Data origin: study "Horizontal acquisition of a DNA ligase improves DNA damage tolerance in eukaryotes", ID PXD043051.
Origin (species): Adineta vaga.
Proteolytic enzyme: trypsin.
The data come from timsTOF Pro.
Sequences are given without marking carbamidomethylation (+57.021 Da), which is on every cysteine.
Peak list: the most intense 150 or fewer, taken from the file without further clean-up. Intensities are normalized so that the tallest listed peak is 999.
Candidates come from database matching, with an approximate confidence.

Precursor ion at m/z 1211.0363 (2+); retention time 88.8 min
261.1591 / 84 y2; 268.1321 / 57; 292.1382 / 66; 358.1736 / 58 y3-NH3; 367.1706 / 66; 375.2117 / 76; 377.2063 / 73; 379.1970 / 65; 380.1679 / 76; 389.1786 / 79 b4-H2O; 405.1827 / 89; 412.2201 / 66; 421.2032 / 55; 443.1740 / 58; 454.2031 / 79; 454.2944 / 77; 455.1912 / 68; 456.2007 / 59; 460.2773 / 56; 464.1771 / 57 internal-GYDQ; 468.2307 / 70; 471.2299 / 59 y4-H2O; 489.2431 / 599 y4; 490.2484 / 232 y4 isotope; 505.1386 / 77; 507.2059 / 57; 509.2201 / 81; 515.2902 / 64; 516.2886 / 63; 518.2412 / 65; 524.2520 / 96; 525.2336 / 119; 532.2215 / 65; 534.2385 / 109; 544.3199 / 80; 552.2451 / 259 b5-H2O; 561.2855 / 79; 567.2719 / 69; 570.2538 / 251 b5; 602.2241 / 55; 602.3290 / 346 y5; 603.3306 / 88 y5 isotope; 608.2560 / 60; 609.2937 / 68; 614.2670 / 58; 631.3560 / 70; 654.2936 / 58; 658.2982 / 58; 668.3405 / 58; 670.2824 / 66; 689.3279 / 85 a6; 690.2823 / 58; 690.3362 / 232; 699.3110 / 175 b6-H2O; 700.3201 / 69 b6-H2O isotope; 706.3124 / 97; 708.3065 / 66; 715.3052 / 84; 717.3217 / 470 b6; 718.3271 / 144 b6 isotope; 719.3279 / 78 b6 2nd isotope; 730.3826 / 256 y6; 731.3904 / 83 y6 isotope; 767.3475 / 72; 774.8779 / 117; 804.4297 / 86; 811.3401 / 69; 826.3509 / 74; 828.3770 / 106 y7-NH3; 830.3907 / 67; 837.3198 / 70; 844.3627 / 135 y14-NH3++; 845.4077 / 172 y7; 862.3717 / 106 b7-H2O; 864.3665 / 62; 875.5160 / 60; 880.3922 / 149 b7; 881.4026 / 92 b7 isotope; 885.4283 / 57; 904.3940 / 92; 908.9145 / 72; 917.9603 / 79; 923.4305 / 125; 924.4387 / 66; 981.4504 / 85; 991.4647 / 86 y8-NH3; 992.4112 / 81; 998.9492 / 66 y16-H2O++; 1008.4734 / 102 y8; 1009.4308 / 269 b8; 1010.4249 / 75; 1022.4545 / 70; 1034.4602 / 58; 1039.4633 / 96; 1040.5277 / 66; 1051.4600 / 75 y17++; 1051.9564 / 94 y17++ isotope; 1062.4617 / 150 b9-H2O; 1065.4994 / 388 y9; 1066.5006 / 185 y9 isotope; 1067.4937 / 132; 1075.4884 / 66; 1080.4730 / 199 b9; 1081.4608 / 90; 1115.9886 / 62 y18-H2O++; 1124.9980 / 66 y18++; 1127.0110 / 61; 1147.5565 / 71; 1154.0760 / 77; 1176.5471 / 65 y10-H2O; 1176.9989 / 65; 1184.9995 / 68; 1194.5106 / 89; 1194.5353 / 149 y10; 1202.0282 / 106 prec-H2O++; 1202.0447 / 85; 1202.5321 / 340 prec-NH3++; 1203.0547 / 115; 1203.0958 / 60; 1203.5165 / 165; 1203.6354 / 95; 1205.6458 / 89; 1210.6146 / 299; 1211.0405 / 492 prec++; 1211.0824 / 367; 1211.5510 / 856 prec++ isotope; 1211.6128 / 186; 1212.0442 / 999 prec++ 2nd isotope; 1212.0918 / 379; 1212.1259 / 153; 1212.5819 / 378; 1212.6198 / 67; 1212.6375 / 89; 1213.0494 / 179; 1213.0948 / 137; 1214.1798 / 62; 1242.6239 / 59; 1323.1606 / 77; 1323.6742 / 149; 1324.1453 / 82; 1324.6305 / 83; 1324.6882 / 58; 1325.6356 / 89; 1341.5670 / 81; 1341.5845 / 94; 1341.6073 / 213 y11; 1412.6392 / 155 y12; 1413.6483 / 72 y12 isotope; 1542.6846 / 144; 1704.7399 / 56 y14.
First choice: TAFSYFYEAFEGYDQINNNK (prob. 0.99)
Modified residues: none
Share of listed intensity explained: 50%
Backbone bonds with an ion: 15 of 19
Source protein: PCI domain-containing protein (XAT740_LOCUS10208, A0A814CNQ4)
Measured neutral mass: 2420.058 Da
Order taken from the database: T1-A2, S4-Y5, N19-K20